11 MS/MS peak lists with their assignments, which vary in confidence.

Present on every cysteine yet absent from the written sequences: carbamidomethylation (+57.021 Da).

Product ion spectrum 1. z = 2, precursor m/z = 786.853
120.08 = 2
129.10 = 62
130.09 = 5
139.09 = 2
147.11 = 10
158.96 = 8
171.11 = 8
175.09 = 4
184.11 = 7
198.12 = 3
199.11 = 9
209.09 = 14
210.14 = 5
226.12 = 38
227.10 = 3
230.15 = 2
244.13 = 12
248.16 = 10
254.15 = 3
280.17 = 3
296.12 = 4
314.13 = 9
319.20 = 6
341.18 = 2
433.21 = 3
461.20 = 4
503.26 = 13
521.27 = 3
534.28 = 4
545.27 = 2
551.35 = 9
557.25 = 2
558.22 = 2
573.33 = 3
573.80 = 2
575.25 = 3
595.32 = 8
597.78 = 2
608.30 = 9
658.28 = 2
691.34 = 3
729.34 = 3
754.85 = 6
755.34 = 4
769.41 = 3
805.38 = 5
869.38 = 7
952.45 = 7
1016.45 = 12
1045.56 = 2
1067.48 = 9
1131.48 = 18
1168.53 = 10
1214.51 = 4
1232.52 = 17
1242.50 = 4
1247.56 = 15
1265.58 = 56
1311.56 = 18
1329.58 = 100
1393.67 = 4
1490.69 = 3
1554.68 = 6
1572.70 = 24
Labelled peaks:
| m/z | ion |
|---|---|
| 1329.58 | y11 |
| 129.10 | y1-H2O |
| 1265.58 | y11-CH4SO |
| 226.12 | b2-H2O |
| 1572.70 | precursor |
| 1311.56 | y11-H2O |
| 1131.48 | y9 |
| 1232.52 | y10 |
| 503.26 | y4-H2O |
| 1016.45 | y8 |
| 244.13 | b2 |
| 1168.53 | y10-CH4SO |
| 248.16 | y2 |
| 147.11 | y1 |
| 608.30 | y5 |
| 199.11 | int PT |
| 314.13 | int PTD |
| 1067.48 | y9-CH4SO |
| 171.11 | int PT-CO |
| 952.45 | y8-CH4SO |
| 869.38 | y7 |
| 319.20 | y3 |
| 754.85 | precursor-CH4SO++ |
| 805.38 | y7-CH4SO |
| 130.09 | y1-NH3 |
| 1214.51 | y10-H2O |
| 755.34 | y6 |
| 1393.67 | y12-CH4SO |
| 461.20 | int PTDF |
| 296.12 | int PTD-H2O |
| 227.10 | b2-NH3 |
| 691.34 | y6-CH4SO |
| 521.27 | y4 |
| 575.25 | int PTDFN |
| 729.34 | y12++ |
| 120.08 | imm(F) |
| 341.18 | b3 |
| 230.15 | y2-H2O |
| 557.25 | b5 |
Best match: DKPTDFNM[Oxidation]SW[Oxidation]ATK
Certainty: good
Mods: oxidation on M8 and oxidation on W10 | Chemical formula: C68H101N17O24S | From protein: Putative streptogramin lyase (NVIE_003330, A0A060HCR5) | Residues: 142-154 | Residues the ladder does not order: none

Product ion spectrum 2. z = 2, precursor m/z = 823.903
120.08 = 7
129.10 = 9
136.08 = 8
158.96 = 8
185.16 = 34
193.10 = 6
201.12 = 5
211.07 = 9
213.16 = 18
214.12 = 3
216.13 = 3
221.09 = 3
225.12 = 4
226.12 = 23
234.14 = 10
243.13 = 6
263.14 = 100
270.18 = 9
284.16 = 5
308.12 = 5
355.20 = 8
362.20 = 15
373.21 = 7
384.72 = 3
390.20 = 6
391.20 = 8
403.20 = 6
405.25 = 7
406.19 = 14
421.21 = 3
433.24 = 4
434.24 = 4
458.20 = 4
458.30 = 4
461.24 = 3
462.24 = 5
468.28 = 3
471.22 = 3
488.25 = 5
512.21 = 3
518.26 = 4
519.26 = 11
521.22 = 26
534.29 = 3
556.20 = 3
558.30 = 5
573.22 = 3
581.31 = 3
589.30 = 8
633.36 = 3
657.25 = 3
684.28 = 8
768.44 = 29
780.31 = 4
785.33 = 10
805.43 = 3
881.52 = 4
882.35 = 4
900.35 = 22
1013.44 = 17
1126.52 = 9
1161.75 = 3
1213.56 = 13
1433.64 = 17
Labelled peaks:
| m/z | ion |
|---|---|
| 185.16 | a2 |
| 521.22 | y5 |
| 900.35 | y8 |
| 213.16 | b2 |
| 1013.44 | y9 |
| 1433.64 | y13 |
| 406.19 | y4 |
| 1213.56 | y11 |
| 785.33 | y7 |
| 234.14 | y2 |
| 270.18 | b3 |
| 129.10 | y1-H2O |
| 1126.52 | y10 |
| 136.08 | imm(Y) |
| 684.28 | y6 |
| 405.25 | a4 |
| 308.12 | int GYS |
| 433.24 | b4 |
| 882.35 | y8-H2O |
| 216.13 | y2-H2O |
| 421.21 | int GYSL |
| 633.36 | b6 |
Best match: LVGYSLIDTYN[Deamidated]GDSK at M+1
Certainty: fair

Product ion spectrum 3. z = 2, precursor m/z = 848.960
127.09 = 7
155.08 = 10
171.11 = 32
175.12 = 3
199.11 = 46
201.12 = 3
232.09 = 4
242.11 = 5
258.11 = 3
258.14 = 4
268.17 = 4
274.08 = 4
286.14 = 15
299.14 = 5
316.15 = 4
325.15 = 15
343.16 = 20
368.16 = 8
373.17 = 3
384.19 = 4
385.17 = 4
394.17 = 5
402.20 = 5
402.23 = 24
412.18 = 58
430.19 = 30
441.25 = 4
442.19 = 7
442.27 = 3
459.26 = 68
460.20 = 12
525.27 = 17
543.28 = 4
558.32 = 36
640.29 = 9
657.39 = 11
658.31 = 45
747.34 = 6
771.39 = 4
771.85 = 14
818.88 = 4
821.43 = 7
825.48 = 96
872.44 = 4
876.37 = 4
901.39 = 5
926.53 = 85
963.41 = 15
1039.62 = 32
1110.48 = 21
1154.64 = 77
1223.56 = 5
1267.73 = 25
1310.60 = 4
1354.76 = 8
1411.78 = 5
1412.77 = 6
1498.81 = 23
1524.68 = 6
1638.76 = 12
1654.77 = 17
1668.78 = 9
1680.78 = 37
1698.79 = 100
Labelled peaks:
| m/z | ion |
|---|---|
| 825.48 | y9 |
| 926.53 | y10 |
| 1154.64 | y12 |
| 459.26 | y5 |
| 412.18 | b5-H2O |
| 199.11 | b2 |
| 658.31 | b7 |
| 558.32 | y6 |
| 171.11 | a2 |
| 1039.62 | y11 |
| 430.19 | b5 |
| 1267.73 | y13 |
| 402.23 | y4 |
| 1498.81 | y16 |
| 343.16 | b4 |
| 525.27 | b6-H2O |
| 286.14 | b3 |
| 325.15 | b4-H2O |
| 657.39 | y7 |
| 155.08 | int GP |
| 640.29 | b7-H2O |
| 1354.76 | y14 |
| 127.09 | int GP-CO |
| 402.20 | a5 |
| 1411.78 | y15 |
| 258.14 | a3 |
| 771.39 | b8 |
| 441.25 | y5-H2O |
| 543.28 | b6 |
| 872.44 | b9 |
| 232.09 | int SGS |
| 268.17 | int PAV |
| 201.12 | int SI |
| 373.17 | int GSID |
Best match: [Delta:H(2)C(2)]-TASGSIDITPAVVGPGTK
Certainty: fair

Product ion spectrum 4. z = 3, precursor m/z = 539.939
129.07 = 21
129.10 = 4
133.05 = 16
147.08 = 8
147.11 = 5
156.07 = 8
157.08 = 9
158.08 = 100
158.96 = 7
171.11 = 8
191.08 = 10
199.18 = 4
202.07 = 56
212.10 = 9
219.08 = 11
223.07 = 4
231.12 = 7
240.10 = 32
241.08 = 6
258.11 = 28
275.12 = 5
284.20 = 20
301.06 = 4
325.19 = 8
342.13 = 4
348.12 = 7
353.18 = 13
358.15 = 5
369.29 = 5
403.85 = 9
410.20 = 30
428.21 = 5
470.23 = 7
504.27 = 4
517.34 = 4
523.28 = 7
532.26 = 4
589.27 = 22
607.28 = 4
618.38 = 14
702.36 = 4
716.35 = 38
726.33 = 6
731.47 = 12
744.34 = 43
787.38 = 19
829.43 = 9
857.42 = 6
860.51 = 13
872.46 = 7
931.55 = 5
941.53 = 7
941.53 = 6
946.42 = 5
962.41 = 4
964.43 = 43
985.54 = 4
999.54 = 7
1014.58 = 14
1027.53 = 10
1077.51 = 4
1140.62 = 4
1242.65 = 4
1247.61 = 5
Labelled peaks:
| m/z | ion |
|---|---|
| 744.34 | int PDEKHH |
| 964.43 | y7 |
| 240.10 | b2-H2O |
| 410.20 | b4-H2O |
| 258.11 | b2 |
| 284.20 | int IGL |
| 353.18 | b3-H2O |
| 523.28 | b5-H2O |
| 470.23 | int PDEK |
| 241.08 | b2-NH3 |
| 428.21 | b4 |
| 1247.61 | y10 |
| 946.42 | y7-H2O |
| 358.15 | y2 |
| 607.28 | int PDEKH |
| 1242.65 | b11-H2O |
| 532.26 | int EKHH |
| 1077.51 | y8 |
| 342.13 | int PDE |
Best match: EQIGLIPDEKHHW[Oxidation]
Certainty: fair

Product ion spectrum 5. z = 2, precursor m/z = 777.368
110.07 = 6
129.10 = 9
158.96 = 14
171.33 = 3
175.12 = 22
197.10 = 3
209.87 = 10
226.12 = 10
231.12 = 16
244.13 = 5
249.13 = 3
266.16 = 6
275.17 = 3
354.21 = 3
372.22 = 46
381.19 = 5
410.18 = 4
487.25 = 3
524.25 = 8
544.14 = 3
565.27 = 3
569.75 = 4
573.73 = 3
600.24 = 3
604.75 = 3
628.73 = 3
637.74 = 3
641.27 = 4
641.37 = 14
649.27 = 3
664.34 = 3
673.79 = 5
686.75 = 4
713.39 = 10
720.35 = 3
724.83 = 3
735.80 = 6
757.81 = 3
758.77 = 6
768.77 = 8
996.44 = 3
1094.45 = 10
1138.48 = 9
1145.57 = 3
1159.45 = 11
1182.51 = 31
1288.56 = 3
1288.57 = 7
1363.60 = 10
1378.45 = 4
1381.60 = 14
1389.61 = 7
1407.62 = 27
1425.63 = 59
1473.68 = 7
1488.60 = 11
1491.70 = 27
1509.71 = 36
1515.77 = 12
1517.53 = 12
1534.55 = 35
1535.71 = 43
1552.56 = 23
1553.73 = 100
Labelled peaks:
| m/z | ion |
|---|---|
| 1553.73 | precursor |
| 1425.63 | y12 |
| 372.22 | y3 |
| 1182.51 | b10 |
| 1407.62 | b12 |
| 129.10 | y1-H2O |
| 1389.61 | b12-H2O |
| 1288.57 | y11 |
| 110.07 | imm(H) |
| 266.16 | b2 |
| 487.25 | y4 |
| 275.17 | y2 |
| 249.13 | b2-NH3 |
| 354.21 | y3-H2O |
Best match: KHDTTVFSIDPQK + a calcium ion in place of two protons (+37.947 Da) (site open)
Certainty: good
From protein: ABC efflux transporter, FtsX-domain permease protein (NVIE_028560, A0A060HPR4) | Residues: 120-132

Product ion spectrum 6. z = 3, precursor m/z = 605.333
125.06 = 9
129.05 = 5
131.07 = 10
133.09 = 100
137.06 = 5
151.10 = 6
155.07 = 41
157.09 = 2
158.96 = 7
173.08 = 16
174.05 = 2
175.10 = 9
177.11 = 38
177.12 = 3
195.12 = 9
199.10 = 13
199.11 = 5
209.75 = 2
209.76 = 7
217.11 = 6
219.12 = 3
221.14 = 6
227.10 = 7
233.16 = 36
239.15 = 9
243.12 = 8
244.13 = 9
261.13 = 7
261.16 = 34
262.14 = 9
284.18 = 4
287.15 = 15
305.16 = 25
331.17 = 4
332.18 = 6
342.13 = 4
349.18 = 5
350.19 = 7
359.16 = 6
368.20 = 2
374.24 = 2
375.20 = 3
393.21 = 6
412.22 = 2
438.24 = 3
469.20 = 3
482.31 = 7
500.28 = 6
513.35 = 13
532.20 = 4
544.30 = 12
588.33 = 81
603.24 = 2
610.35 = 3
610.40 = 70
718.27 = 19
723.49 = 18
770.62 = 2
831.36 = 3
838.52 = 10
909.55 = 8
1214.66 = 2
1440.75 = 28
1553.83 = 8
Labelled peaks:
| m/z | ion |
|---|---|
| 610.40 | y5 |
| 233.16 | a2 |
| 261.16 | b2 |
| 1440.75 | y12 |
| 718.27 | int PEDW[Trp->Kynurenin]AD |
| 723.49 | y6 |
| 513.35 | y4 |
| 838.52 | y7 |
| 1553.83 | y13 |
| 909.55 | y8 |
| 532.20 | int PEDW[Trp->Kynurenin] |
| 342.13 | int PED |
| 374.24 | b3 |
| 1214.66 | y10 |
| 603.24 | int PEDW[Trp->Kynurenin]A |
Best match: FLLPEDW[Trp->Kynurenin]ADIPPLRK
Certainty: good
Mods: oxidation to kynurenine on W7 | Chemical formula: C86H132N20O23 | From protein: NADH-quinone oxidoreductase subunit C (nuoC, A0A060HQG4) | Residues: 202-216 | Residues the ladder does not order: F1-L2, P4-E5, D6-W7, P12-K15

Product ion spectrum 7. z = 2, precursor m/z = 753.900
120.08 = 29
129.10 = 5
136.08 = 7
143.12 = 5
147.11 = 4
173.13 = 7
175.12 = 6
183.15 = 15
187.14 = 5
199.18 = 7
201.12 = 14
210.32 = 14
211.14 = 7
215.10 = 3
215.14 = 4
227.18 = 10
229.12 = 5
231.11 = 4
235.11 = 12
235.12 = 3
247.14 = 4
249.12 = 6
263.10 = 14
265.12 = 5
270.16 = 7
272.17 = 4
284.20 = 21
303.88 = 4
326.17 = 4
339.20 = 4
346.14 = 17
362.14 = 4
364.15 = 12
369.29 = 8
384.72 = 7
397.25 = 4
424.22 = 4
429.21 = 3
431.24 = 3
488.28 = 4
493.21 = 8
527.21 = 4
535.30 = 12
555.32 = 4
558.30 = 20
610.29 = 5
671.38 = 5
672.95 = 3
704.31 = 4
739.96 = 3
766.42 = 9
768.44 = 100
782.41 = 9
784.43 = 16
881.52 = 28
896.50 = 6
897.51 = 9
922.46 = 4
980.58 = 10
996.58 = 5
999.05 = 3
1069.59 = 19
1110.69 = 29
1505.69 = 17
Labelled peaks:
| m/z | ion |
|---|---|
| 120.08 | imm(F) |
| 558.30 | y6 |
| 346.14 | b3-H2O |
| 784.43 | y8 |
| 263.10 | b2 |
| 235.11 | a2 |
| 364.15 | b3 |
| 897.51 | y9 |
| 766.42 | y8-H2O |
| 493.21 | b4-H2O |
| 175.12 | y1 |
| 610.29 | b5 |
| 671.38 | y7 |
| 996.58 | y10 |
| 397.25 | int LP[Oxidation]IG |
| 272.17 | y2 |
Best match: DFTFVLP[Oxidation]IGASAPR
Certainty: tentative

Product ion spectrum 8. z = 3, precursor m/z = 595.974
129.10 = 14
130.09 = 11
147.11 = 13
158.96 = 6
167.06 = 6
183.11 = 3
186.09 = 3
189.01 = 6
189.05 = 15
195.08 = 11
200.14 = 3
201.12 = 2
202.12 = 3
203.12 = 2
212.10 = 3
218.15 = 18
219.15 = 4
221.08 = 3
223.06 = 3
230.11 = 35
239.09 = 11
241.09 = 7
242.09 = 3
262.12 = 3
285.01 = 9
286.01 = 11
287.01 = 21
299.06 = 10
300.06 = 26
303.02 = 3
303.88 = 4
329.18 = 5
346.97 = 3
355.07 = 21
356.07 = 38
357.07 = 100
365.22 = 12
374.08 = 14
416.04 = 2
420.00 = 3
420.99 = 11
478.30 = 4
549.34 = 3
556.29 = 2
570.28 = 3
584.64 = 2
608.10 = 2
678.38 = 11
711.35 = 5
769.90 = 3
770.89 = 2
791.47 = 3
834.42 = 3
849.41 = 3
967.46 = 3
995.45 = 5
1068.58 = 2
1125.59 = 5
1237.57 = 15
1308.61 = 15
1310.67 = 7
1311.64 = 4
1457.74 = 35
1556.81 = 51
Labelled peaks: nothing assigned
Best match: no peptide assigned

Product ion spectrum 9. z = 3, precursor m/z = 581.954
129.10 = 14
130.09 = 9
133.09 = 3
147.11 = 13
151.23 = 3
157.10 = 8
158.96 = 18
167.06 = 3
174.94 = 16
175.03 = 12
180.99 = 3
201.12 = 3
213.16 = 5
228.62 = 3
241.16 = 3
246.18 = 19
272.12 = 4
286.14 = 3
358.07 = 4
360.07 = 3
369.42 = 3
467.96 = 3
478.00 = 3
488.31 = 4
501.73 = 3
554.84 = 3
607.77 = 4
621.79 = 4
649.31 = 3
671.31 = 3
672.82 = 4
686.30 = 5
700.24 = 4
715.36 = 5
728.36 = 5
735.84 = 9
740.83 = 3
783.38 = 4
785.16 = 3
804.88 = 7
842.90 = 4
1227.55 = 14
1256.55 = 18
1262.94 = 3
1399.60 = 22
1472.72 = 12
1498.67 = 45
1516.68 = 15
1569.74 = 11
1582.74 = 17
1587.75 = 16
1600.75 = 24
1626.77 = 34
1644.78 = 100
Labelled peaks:
| m/z | ion |
|---|---|
| 1644.78 | y15 |
| 1498.67 | b14 |
| 1626.77 | y15-H2O |
| 246.18 | y2 |
| 1256.55 | b12 |
| 1587.75 | y14 |
| 129.10 | a2 |
| 147.11 | y1 |
| 1472.72 | y13 |
| 1569.74 | y14-H2O |
| 130.09 | y1-NH3 |
| 157.10 | b2 |
| 728.36 | y13-NH3++ |
| 488.31 | y4 |
| 272.12 | b3 |
| 671.31 | y12-H2O++ |
| 286.14 | int GDL |
Best match: VGDLANTIFGTEIEVK, carrying a calcium ion in place of two protons (+37.947 Da) at an undetermined site
Certainty: tentative

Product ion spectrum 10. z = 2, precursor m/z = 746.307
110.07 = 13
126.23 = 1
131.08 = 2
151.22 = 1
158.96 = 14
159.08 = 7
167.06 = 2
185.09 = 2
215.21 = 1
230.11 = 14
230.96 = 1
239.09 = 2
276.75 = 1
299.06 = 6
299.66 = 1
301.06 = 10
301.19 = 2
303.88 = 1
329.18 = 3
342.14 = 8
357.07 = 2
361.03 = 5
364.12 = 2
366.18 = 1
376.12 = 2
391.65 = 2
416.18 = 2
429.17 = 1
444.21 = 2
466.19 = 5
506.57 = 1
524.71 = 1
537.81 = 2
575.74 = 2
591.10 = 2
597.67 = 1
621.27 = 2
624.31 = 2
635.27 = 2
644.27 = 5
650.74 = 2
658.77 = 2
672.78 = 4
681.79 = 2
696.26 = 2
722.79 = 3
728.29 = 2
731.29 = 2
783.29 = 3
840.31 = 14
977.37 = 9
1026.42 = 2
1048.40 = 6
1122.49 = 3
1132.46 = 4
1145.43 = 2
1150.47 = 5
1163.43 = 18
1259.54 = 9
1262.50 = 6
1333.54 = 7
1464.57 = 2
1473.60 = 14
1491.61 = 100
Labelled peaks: nothing assigned
Best match: none found

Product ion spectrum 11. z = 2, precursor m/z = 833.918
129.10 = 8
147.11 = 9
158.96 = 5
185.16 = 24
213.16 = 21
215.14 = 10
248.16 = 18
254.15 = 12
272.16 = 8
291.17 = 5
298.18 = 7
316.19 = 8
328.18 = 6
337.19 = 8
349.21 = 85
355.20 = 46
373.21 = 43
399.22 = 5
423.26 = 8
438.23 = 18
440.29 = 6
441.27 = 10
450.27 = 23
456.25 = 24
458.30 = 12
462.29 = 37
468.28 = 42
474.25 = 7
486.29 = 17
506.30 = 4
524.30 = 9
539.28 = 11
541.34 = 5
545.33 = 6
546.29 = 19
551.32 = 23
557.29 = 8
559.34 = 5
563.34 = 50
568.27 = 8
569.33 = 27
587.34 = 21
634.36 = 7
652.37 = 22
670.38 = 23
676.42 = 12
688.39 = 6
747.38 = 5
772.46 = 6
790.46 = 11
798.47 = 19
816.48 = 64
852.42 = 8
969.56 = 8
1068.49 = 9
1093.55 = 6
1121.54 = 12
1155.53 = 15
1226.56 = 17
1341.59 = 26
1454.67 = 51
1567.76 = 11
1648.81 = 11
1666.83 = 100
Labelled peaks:
| m/z | ion |
|---|---|
| 1666.83 | precursor |
| 1454.67 | y16 |
| 1341.59 | y15 |
| 185.16 | a2 |
| 213.16 | b2 |
| 546.29 | y6 |
| 1226.56 | y14 |
| 1155.53 | y13 |
| 1121.54 | b12 |
| 1567.76 | y17 |
| 441.27 | b4 |
| 147.11 | y1 |
| 1068.49 | y12 |
| 423.26 | b4-H2O |
| 129.10 | y1-H2O |
| 1093.55 | a12 |
| 291.17 | y3 |
Best match: VILDASSEGGVAPGTSGK with a sodium ion in place of a proton (+21.982 Da) (unlocalised)
Certainty: good
From protein: CARDB domain-containing protein (NVIE_028570, A0A060HUM0) | Residues: 174-191

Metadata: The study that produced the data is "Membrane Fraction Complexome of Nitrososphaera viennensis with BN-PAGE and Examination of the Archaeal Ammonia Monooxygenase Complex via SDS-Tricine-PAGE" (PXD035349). Biological source: Nitrososphaera viennensis EN76. Proteins were cut into peptides with trypsin. The instrument used was Q Exactive HF. Peaks come from MaxQuant's processed lists, in which most multiply charged fragments are given as 1+.